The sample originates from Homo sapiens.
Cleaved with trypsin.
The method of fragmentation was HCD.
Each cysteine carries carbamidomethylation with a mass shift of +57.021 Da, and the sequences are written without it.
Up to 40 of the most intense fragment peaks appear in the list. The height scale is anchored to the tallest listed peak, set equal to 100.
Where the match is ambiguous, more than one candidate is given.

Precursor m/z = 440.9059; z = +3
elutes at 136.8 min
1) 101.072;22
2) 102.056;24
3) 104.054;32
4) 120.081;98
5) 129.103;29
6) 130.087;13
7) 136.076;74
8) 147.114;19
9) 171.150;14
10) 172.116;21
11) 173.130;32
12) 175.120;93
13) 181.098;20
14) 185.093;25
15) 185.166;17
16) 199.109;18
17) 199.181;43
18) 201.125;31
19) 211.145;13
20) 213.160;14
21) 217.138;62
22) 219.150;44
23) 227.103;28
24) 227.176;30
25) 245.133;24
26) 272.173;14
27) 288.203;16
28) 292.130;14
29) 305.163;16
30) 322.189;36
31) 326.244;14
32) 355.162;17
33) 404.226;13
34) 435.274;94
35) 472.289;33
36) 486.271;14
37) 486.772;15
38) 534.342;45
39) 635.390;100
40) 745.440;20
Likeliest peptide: MLSPEQTVIFR
Est. probability: 0.99
Elemental formula: C59H97N15O17S
Error: +3.9 ppm
Share of listed intensity explained: 67%
Bonds covered: 6 of 10
Taxon: Homo sapiens
Observed mass: 1319.696 Da
Stretches of unproven order: M1-L2, S3-Q6
Annotated peaks:
m/z 101.072: Imm-Q
m/z 102.056: Imm-E
m/z 104.054: Imm-M
m/z 120.081: Imm-F
m/z 173.130: int. LS-CO
m/z 175.120: y1
m/z 185.093: int. SP
m/z 185.166: int. VI-CO
m/z 199.109: int. PE-CO
m/z 201.125: int. LS
m/z 213.160: int. VI
m/z 217.138: a2
m/z 227.103: int. PE
m/z 245.133: b2
m/z 305.163: y2-NH3
m/z 322.189: y2
m/z 355.162: int. PEQ
m/z 435.274: y3
m/z 486.271: y8-H2O 2+
m/z 486.772: y8-H2O 2+ 13C
m/z 534.342: y4
m/z 635.390: y5
m/z 745.440: y6-H2O